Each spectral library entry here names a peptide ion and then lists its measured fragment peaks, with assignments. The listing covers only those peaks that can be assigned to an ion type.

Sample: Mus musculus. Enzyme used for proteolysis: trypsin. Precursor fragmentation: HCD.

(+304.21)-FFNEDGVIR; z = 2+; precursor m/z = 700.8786
120.081	3.9 (Imm-F)
157.108	1.0 (y1-H2O)
158.093	4.6 (y1-NH3)
175.119	32.1 (y1)
244.093	1.1 (NE internal)
271.177	12.0 (y2-NH3)
272.124	1.0 (DGV internal)
288.204	2.9 (y2)
305.214	4.8 (cleaved tag)
424.288	5.4 (a1)
427.267	2.2 (y4-NH3)
444.293	100.0 (y4)
452.284	17.0 (b1)
542.291	1.5 (y5-NH3)
559.320	13.8 (y5)
571.356	1.6 (a2)
599.352	6.9 (b2)
688.364	2.5 (y6)
691.875	4.3 (precursor-H2O++)
692.366	5.9 (precursor-NH3++)
713.395	8.1 (b3)
785.380	3.3 (y7-NH3)
802.406	5.8 (y7)
814.440	2.4 (a4)
842.437	8.7 (b4)
940.435	1.3 (b5-NH3)
949.474	17.1 (y8)
957.464	48.7 (b5)
1014.485	21.8 (b6)
1085.560	5.7 (a7)
1113.554	22.2 (b7)
1226.636	9.2 (b8)
Probability: 99%

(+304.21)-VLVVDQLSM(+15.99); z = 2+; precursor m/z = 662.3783
166.053	52.6 (y1)
189.087	29.3 (y2-CH4SO)
201.123	1.7 (LS internal)
214.155	1.2 (QL-CO internal)
215.103	14.2 (VD internal)
235.075	9.8 (y2-H2O)
242.150	1.8 (QL internal)
244.093	14.6 (DQ internal)
253.085	81.1 (y2)
305.215	2.3 (cleaved tag)
314.171	2.4 (VVD internal)
343.161	8.2 (VDQ internal)
348.158	5.2 (y3-H2O)
357.177	1.4 (DQL internal)
366.169	9.5 (y3)
376.288	6.4 (a1)
404.283	27.0 (b1)
444.209	1.4 (DQLS internal)
456.245	1.3 (VDQL internal)
476.217	2.4 (y4-H2O)
489.373	1.4 (a2)
517.367	43.6 (b2)
588.440	4.6 (a3)
616.435	100.0 (b3)
653.374	1.4 (precursor-H2O++)
687.509	1.7 (a4)
715.504	51.8 (b4)
830.531	53.4 (b5)
930.595	9.9 (a6)
958.589	71.0 (b6)
1043.678	5.8 (a7)
1053.660	1.1 (b7-H2O)
1054.645	1.5 (b7-NH3)
1071.673	23.2 (b7)
1140.694	3.3 (b8-H2O)
1158.704	5.7 (b8)
Probability: 99%